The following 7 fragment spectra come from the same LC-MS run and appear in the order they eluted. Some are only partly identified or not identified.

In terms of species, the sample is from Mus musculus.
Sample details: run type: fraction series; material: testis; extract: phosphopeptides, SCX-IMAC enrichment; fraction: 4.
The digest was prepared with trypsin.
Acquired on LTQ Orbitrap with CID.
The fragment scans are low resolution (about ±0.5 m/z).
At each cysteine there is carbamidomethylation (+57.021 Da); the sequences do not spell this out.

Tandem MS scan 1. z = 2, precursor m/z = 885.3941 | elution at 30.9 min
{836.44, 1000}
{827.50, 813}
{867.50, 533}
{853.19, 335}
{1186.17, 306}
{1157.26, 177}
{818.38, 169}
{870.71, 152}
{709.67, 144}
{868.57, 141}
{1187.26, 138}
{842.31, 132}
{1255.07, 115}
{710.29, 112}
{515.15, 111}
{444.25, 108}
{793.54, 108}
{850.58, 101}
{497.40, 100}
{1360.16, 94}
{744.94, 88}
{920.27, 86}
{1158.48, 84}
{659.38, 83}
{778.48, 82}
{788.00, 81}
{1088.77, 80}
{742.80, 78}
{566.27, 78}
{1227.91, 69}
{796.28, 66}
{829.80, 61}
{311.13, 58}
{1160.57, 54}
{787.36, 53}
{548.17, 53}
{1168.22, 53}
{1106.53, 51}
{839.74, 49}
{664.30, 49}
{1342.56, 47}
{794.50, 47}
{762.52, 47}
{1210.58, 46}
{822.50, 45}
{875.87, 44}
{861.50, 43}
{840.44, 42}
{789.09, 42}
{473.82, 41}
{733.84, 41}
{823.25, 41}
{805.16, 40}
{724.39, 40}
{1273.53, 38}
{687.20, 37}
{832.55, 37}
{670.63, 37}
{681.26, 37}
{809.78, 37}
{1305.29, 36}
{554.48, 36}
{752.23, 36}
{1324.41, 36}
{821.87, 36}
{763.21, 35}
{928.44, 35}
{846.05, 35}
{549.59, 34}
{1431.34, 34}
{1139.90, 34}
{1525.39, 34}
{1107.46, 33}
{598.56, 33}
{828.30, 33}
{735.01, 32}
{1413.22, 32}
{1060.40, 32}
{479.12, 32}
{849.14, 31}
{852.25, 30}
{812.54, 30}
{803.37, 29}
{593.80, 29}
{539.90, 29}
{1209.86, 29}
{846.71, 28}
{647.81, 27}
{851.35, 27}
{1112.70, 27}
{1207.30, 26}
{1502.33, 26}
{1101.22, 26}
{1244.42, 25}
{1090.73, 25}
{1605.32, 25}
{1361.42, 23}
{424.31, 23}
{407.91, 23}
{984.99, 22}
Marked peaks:
- 311.13: a4
- 444.25: y4
- 479.12: b6-H2O
- 497.40: b6
- 566.27: b7-H2O
- 778.48: y16-H2O(2+)
- 836.44: p-H3PO4(2+)
- 842.31: y8
- 928.44: b10
- 1186.17: y11
- 1187.26: y11 M+1
- 1273.53: y12
- 1342.56: y13-H2O
First choice: VPAAASSPSCSGSS[Phospho]PSLK
How sure: tentative
Alternatives: VPAAASSPSCSGS[Phospho]SPSLK (speculative); VPAAASSPSCS[Phospho]GSSPSLK (speculative)
Localization is not certain.

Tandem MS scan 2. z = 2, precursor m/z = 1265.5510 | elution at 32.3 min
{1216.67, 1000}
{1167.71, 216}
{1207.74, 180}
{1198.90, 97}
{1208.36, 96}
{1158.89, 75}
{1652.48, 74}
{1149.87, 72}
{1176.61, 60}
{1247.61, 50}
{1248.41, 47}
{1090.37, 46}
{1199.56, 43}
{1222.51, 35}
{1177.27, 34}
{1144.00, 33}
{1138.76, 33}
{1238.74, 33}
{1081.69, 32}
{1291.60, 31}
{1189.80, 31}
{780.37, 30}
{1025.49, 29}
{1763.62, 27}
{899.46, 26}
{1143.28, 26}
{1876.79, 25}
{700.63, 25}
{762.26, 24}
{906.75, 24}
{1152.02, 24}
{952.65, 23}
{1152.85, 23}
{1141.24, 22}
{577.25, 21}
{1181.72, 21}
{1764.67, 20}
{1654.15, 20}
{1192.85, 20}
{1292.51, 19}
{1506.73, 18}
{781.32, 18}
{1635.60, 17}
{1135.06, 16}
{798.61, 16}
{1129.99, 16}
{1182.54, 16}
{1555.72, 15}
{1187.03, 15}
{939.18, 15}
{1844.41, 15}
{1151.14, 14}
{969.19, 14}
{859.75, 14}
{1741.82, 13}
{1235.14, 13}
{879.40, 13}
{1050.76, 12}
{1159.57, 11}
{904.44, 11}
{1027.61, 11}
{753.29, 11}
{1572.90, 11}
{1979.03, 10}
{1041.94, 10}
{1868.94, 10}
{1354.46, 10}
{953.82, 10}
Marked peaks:
- 952.65: y10
- 953.82: y10 M+1
- 1138.76: y23(2+)
- 1141.24: b11-H3PO4
- 1176.61: y13-H2O
- 1216.67: p-H3PO4(2+)
- 1222.51: b11-NH3
- 1238.74: b12-H3PO4
- 1291.60: y14
- 1292.51: y14 M+1
- 1876.79: y19-H2O
First choice: S[Phospho]SPNVANQPPS[Phospho]PGGKGPYTSGTAAK
How sure: tentative
Alternatives: SS[Phospho]PNVANQPPS[Phospho]PGGKGPYTSGTAAK (speculative)
Localization is not certain.

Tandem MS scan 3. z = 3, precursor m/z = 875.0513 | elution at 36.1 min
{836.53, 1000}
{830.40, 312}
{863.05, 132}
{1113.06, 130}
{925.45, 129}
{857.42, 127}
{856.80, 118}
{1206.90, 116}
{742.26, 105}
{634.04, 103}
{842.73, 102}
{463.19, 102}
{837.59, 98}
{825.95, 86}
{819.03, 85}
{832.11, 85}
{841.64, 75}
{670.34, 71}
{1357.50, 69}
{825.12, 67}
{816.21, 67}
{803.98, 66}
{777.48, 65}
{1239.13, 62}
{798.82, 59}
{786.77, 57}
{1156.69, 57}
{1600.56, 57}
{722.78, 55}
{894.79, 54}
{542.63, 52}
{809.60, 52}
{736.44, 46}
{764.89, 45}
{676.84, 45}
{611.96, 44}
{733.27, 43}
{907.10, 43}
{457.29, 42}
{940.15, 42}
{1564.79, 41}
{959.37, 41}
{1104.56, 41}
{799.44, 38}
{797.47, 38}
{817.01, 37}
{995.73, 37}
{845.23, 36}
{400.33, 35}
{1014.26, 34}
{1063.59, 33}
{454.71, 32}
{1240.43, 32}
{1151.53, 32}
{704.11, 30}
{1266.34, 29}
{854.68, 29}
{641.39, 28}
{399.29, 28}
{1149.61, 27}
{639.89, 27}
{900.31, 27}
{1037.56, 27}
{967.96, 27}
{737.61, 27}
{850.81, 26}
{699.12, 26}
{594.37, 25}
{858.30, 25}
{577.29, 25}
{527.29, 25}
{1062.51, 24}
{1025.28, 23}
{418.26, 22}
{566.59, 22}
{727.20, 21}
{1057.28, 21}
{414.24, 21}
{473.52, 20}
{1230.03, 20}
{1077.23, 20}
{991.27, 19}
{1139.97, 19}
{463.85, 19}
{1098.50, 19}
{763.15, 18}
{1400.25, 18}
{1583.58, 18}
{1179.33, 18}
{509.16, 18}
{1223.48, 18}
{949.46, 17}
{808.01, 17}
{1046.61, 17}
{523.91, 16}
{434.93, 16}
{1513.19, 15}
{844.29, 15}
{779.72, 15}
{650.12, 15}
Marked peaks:
- 399.29: b4
- 463.19: y8(2+)
- 577.29: b12-H3PO4(2+)
- 727.20: y6
- 842.73: p-H3PO4(3+)
- 925.45: y8
- 1113.06: y21(2+)
- 1156.69: y22(2+)
- 1206.90: y23(2+) or y24-H3PO4(2+)
- 1239.13: b24(2+)
First choice: LPTSPS[Phospho]GSEDLSSVSSSPTSS[Phospho]PKTK
How sure: speculative
Alternatives: LPTSPSGS[Phospho]EDLSSVSSSPTSS[Phospho]PKTK (speculative); LPTSPSGSEDLSSVSSS[Phospho]PTSS[Phospho]PKTK (speculative); LPTSPS[Phospho]GSEDLSSVSSSPTS[Phospho]SPKTK (speculative)
Localization is not certain.

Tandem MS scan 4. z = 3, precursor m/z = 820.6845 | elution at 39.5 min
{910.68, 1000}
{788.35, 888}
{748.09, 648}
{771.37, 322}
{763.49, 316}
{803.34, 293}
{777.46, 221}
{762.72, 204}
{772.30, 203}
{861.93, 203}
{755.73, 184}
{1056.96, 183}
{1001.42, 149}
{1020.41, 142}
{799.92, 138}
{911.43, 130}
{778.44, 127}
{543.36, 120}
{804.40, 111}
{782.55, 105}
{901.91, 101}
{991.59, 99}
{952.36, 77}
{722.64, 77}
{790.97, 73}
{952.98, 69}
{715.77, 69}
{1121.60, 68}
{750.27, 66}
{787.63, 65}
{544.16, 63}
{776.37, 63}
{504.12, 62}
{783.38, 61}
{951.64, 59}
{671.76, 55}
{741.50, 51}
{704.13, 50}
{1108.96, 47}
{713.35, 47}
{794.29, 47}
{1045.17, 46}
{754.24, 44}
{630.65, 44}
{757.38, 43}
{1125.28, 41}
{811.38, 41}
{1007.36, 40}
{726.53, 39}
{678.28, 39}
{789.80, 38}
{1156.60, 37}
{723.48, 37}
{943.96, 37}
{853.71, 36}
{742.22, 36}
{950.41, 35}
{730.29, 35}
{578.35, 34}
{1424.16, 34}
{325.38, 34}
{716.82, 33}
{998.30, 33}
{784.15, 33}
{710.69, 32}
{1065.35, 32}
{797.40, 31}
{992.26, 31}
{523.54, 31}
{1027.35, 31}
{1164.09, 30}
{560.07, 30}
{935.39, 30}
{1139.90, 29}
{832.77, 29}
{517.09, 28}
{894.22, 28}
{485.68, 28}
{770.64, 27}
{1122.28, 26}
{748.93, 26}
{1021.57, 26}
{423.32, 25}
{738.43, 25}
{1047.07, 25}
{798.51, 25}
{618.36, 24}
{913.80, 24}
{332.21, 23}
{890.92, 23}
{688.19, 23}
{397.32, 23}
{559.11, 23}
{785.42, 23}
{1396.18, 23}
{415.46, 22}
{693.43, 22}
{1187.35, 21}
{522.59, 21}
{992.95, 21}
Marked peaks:
- 332.21: b3
- 543.36: b5-H3PO4
- 578.35: y10(2+)
- 738.43: b6
- 748.09: y19(3+)
- 755.73: y13(2+)
- 788.35: p-H3PO4(3+)
- 861.93: y15(2+)
- 910.68: y16(2+)
- 950.41: b8
- 1121.60: y19(2+)
First choice: SMLQT[Phospho]PPDQNLSGSKS[Phospho]PCPQK
How sure: fair
Alternatives: SMLQTPPDQNLS[Phospho]GSKS[Phospho]PCPQK (speculative)
Localization is not certain.

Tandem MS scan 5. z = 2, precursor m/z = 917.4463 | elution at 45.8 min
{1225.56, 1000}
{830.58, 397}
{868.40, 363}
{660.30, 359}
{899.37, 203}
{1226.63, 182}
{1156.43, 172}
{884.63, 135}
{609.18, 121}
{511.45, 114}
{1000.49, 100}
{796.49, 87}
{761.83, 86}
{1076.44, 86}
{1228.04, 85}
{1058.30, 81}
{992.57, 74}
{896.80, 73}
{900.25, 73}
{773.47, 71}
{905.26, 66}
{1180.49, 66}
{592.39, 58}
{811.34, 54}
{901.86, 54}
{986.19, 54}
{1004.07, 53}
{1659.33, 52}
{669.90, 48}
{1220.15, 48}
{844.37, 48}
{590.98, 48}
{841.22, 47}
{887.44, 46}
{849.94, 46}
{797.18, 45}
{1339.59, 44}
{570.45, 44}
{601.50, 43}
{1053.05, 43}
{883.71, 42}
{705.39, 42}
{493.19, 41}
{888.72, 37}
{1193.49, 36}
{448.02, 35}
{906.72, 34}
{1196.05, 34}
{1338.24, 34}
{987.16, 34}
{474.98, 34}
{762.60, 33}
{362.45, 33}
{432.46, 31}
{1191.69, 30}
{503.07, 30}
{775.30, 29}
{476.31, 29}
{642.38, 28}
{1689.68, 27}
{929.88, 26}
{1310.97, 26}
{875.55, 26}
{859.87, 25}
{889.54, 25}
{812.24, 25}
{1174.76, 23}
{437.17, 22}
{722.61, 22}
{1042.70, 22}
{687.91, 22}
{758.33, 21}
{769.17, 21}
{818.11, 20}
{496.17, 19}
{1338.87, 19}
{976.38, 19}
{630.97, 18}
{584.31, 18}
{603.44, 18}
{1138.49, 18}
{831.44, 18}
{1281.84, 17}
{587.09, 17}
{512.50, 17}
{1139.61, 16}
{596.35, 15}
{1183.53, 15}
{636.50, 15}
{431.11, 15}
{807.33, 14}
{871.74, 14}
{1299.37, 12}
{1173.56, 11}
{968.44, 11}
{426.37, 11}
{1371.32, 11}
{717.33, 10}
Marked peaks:
- 476.31: y4
- 511.45: b6-H3PO4
- 512.50: b6-H3PO4 M+1
- 609.18: b6
- 642.38: y6-H2O
- 660.30: y6
- 669.90: y13(2+)
- 761.83: y15(2+)
- 773.47: y7
- 796.49: y16-H3PO4(2+)
- 807.33: b9-H3PO4
- 830.58: y8
- 831.44: y8 M+1
- 868.40: p-H3PO4(2+)
- 887.44: b9-H2O
- 905.26: b9
- 1000.49: y10
- 1076.44: b12-H3PO4
- 1156.43: b12-H2O
- 1173.56: b13-H3PO4
- 1225.56: y12
- 1226.63: y12 M+1
- 1689.68: y16
First choice: SGS[Phospho]PSLPQAVGLPSEATR
How sure: good
Modified residues: phosphorylation on S3
Residues the ladder does not order: S1-G2, P4-S5, P7-Q8, P13-S14, E15-R18

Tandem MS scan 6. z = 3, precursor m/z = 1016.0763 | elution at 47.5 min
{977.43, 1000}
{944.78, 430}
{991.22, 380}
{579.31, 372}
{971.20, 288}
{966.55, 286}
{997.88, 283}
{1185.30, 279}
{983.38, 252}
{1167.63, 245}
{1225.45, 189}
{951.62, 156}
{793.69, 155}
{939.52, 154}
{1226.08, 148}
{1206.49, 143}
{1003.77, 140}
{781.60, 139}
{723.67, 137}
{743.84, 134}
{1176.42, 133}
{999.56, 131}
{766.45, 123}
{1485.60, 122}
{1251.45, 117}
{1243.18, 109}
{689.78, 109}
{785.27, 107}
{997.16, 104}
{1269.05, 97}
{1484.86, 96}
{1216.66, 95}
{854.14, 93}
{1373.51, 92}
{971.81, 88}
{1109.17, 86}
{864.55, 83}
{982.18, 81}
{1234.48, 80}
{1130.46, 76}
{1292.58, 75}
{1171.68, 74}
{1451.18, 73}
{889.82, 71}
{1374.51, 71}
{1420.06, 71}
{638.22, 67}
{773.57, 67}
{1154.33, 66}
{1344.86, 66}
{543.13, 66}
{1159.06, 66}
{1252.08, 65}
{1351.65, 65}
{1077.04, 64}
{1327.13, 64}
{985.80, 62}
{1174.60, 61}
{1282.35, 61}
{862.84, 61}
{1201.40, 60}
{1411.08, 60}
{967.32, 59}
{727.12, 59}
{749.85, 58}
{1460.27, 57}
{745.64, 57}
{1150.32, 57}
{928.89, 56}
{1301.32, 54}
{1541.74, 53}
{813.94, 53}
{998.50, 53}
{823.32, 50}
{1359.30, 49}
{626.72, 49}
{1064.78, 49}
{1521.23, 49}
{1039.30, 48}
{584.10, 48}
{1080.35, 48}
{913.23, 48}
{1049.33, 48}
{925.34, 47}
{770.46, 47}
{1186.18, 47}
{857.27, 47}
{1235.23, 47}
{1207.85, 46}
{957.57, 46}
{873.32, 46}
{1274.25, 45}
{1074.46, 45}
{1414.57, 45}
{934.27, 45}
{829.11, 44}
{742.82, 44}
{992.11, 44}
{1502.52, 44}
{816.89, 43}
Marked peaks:
- 579.31: y5
- 781.60: y13(2+)
- 793.69: b13(2+)
- 816.89: y14(2+)
- 864.55: y15-H2O(2+)
- 951.62: y16(2+)
- 983.38: p-H3PO4(3+)
- 1130.46: y19(2+)
- 1206.49: y10
- 1225.45: b20-H2O(2+)
- 1373.51: y11
- 1374.51: y11 M+1
- 1414.57: b11
- 1485.60: b12
First choice: MES[Phospho]TEENEDRLATSS[Phospho]PEQSWPSTFK
How sure: tentative
Alternatives: MEST[Phospho]EENEDRLATSS[Phospho]PEQSWPSTFK (speculative)
Localization is not certain.

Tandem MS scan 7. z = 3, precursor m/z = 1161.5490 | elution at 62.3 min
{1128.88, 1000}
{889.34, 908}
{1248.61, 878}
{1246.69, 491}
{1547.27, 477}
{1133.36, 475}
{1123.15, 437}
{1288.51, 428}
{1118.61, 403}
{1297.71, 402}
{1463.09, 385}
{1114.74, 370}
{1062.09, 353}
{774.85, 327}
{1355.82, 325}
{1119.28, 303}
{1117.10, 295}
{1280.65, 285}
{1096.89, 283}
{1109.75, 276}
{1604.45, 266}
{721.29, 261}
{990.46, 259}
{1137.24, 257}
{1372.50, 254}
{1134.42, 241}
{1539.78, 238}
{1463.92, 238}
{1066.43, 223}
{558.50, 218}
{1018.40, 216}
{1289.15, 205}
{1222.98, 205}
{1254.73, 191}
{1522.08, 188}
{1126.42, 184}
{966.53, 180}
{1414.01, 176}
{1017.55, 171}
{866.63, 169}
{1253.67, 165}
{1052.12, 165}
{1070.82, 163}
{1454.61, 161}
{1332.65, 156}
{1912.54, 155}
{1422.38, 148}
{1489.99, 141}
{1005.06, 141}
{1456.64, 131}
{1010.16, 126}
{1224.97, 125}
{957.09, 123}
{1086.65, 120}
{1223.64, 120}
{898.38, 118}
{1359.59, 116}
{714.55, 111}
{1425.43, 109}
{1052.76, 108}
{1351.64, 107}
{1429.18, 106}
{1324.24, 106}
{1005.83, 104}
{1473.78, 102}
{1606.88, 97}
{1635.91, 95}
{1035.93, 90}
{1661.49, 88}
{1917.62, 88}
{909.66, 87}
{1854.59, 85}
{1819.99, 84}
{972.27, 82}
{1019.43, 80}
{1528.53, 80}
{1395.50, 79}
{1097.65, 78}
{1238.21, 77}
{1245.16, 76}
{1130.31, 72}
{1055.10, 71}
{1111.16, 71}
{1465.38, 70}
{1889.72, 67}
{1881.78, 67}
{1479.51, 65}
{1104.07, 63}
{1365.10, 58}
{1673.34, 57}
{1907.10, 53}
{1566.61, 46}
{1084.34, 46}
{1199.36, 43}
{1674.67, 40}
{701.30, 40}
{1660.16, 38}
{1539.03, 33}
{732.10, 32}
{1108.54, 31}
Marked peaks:
- 721.29: y6
- 889.34: y8
- 1017.55: y18-H3PO4(2+)
- 1018.40: y9
- 1019.43: y9 M+1
- 1062.09: b17(2+)
- 1066.43: y18(2+)
- 1118.61: b18(2+)
- 1123.15: y19(2+)
- 1126.42: b19-H3PO4(2+)
- 1128.88: p-H3PO4(3+)
- 1133.36: y10
- 1246.69: y11
- 1248.61: b21-H3PO4(2+)
- 1253.67: b11-H3PO4
- 1288.51: b21-H2O(2+)
- 1297.71: b21(2+)
- 1332.65: b23-H3PO4(2+)
- 1351.64: y23(2+) or b11
- 1359.59: y12
- 1372.50: b23-H2O(2+)
- 1414.01: b24-H3PO4(2+)
- 1456.64: y13-NH3
- 1463.09: b24(2+)
- 1473.78: y13
- 1479.51: y25-H2O(2+)
- 1539.03: b26-H2O(2+)
- 1566.61: b13
First choice: T[Phospho]LLVNCQNKSLSQS[Phospho]FENLLDEPAYGLIQK
How sure: tentative
Alternatives: T[Phospho]LLVNCQNKSLS[Phospho]QSFENLLDEPAYGLIQK (speculative); TLLVNCQNKS[Phospho]LSQS[Phospho]FENLLDEPAYGLIQK (speculative); TLLVNCQNKS[Phospho]LS[Phospho]QSFENLLDEPAYGLIQK (speculative)
Localization is not certain.